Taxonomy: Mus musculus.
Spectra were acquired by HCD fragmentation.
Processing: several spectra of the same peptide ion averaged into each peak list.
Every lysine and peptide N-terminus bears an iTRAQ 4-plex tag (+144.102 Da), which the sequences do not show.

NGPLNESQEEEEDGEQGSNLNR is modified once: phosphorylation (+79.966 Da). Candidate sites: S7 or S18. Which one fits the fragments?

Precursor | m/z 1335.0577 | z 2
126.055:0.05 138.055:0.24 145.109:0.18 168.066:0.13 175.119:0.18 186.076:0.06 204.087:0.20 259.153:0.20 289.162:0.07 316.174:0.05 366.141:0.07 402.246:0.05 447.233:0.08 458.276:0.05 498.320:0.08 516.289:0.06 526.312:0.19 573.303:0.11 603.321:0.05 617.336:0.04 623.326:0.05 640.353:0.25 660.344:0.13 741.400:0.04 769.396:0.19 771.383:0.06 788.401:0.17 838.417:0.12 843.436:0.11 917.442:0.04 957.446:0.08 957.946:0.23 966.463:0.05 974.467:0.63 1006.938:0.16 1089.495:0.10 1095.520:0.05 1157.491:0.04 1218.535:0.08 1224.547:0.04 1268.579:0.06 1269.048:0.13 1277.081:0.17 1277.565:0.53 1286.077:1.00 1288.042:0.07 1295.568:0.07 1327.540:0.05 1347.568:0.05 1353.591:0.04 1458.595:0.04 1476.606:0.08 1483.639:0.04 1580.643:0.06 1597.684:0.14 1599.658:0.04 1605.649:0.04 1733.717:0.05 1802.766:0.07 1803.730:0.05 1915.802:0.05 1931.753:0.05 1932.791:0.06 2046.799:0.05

The modification resides on S7; written in full, NGPLNES[Phospho]QEEEEDGEQGSNLNR. The ions y_6 at 660.344, y_7 at 788.401 and y_9 at 974.467 fit S7 and not S18.

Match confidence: 99%
Annotated peaks:
- 175.119: y_1
- 289.162: y_2
- 402.246: y_3
- 516.289: y_4
- 603.321: y_5
- 660.344: y_6
- 788.401: y_7
- 917.442: y_8
- 974.467: y_9
- 1089.495: y_10
- 1218.535: y_11
- 1347.568: y_12
- 1476.606: y_13
- 1605.649: y_14
- 1733.717: y_15
- 259.153: b_1
- 316.174: b_2
- 526.312: b_4
- 640.353: b_5
- 769.396: b_6
- 771.383: y_7-17
- 957.446: y_9-17
- 1458.595: y_13-18
- 623.326: b_5-17
- 838.417: b_7-98
- 1095.520: b_9-98
- 1224.547: b_10-98
- 1353.591: b_11-98
- 1597.684: b_13-98
- 498.320: a_4
- 741.400: a_6
- 1286.077: prec-98(2+)
- 145.109: whole tag